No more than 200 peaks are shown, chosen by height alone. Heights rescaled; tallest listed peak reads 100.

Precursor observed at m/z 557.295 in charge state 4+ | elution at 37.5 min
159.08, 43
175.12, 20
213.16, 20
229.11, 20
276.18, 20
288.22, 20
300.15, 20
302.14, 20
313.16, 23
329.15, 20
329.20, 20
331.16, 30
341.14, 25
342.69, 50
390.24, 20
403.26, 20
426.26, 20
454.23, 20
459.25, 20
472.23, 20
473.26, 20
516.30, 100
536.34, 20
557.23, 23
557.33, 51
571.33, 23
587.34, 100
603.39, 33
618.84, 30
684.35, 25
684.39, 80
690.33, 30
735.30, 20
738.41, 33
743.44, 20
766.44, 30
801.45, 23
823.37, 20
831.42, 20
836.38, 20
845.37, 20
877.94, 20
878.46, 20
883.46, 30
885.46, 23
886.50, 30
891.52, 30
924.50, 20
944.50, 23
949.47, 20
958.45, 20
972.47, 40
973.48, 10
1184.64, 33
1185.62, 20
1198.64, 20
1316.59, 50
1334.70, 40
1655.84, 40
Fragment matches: y1 +R at 175.12; y5 at 459.25; y6 +G at 516.30; y7 +A at 587.34; y8 +P at 684.39; y8^2+ at 342.69; y18 at 1655.84; y19^2+ +V at 877.94; b5 at 472.23; b6 +V at 571.33; b14 at 1316.59; b4-18 at 341.14; b5-18 at 454.23; a2 at 159.08; int(EGL) at 300.15; int(VSGS) at 331.16; y19^2+ isotope at 878.46
Match: DAATLVSGSGDREGLLPAGGGGIR (prob. 90%)
Elemental formula: C92H156N30O34 | Theoretical neutral mass: 2225.1400 Da | Protein: WAT1-related protein (LOC100279417, B7ZY15) | Residues: 344-367 | Taxon: Zea mays

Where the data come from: Species in the dataset: Arabidopsis thaliana and Zea mays. Enzyme: trypsin. Mass spectrometer used: TripleTOF 5600.